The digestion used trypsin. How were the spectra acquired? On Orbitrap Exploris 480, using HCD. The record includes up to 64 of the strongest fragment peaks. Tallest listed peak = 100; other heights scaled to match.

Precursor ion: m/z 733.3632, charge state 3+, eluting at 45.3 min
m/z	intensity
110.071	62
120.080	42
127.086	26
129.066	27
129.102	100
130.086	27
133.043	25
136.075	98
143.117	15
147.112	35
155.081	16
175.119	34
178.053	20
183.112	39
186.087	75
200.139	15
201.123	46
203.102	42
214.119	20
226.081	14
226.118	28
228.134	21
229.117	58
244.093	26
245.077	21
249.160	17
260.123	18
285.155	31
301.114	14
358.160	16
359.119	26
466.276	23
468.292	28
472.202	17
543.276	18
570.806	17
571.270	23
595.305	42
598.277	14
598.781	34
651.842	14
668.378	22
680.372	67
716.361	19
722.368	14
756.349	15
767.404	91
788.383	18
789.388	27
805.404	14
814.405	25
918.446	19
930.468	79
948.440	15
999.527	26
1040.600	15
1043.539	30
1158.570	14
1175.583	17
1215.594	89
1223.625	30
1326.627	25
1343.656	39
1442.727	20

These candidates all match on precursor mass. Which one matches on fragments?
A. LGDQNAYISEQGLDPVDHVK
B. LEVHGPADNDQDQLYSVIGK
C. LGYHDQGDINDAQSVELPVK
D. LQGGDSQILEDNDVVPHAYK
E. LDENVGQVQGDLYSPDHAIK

Option: E; peptide: LDENVGQVQGDLYSPDHAIK. The b and y ions that match come to 1 for A, 1 for B, 1 for C, 1 for D and 16 for E.

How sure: 0.99
Explained peaks:
110.07 → H immonium
129.10 → y1-H2O
130.09 → y1-NH3
136.08 → Y immonium
147.11 → y1
186.09 → int. GQ
200.14 → int. QV-CO
201.12 → a2
214.12 → int. NV
226.08 → int. EN-H2O
228.13 → int. QV
229.12 → b2
244.09 → int. EN
245.08 → int. DE
285.16 → int. VGQ
301.11 → int. QGD
358.16 → b3
359.12 → int. DEN
468.29 → y4
472.20 → b4
543.28 → a5
571.27 → b5
680.37 → y6
756.35 → b7
767.40 → y7
805.40 → y15-H2O²⁺
814.41 → y15²⁺
930.47 → y8
1043.54 → y9
1158.57 → y10
1215.59 → y11
1326.63 → y12-NH3
1343.66 → y12
1442.73 → y13